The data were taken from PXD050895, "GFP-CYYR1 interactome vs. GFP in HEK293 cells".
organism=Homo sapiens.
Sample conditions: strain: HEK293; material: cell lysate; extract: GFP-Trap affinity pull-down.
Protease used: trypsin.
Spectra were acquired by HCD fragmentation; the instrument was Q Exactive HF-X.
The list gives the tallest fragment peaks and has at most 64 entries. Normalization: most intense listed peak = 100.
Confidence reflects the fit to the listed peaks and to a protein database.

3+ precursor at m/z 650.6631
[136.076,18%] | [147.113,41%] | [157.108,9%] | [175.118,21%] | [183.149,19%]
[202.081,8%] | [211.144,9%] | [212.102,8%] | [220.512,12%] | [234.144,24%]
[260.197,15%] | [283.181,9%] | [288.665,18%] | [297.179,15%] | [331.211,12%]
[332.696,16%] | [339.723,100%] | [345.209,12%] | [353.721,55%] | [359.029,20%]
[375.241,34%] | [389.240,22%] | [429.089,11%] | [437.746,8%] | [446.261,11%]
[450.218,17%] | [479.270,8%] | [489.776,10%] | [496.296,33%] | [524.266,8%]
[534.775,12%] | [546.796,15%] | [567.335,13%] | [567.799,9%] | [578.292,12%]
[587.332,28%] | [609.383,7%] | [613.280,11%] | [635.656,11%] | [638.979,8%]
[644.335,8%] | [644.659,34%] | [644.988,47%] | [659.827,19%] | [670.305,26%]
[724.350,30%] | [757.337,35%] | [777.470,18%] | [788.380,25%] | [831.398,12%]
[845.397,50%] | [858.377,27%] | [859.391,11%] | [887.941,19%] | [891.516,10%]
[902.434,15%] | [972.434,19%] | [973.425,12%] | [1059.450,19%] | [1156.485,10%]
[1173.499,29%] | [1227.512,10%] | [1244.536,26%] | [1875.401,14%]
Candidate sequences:
#1 RKPNPLANSNTSGYSESK 0.99
Share of listed intensity explained: 55%
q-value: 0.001
Protein: E3 ubiquitin-protein ligase TRIP12 (TRIP12, Q14669)
Residues: 798-815
Species: Homo sapiens
Termini: one end was not made by the enzyme
Residues the ladder does not order: R1-N4, S15-E16
Labelled peaks: 136.076 (immonium Y), 147.113 (y1), 183.149 (internal PL-CO), 202.081 (internal NS), 211.144 (internal PL), 212.102 (internal PN), 234.144 (y2), 288.665 (b5-NH3²⁺), 297.179 (b5²⁺), 345.209 (b6-NH3²⁺), 353.721 (b6²⁺), 389.240 (b7²⁺), 437.746 (b8-NH3²⁺), 446.261 (b8²⁺), 450.218 (y4), 479.270 (b4-NH3), 489.776 (b9²⁺), 496.296 (b4), 546.796 (b10²⁺), 613.280 (y5), 644.659 (prec-H2O³⁺), 644.988 (prec-NH3³⁺), 670.305 (y6), 757.337 (y7), 777.470 (b7), 858.377 (y8), 891.516 (b8), 902.434 (b17²⁺), 972.434 (y9), 1059.450 (y10), 1156.485 (y11-NH3), 1173.499 (y11), 1227.512 (y12-NH3), 1244.536 (y12)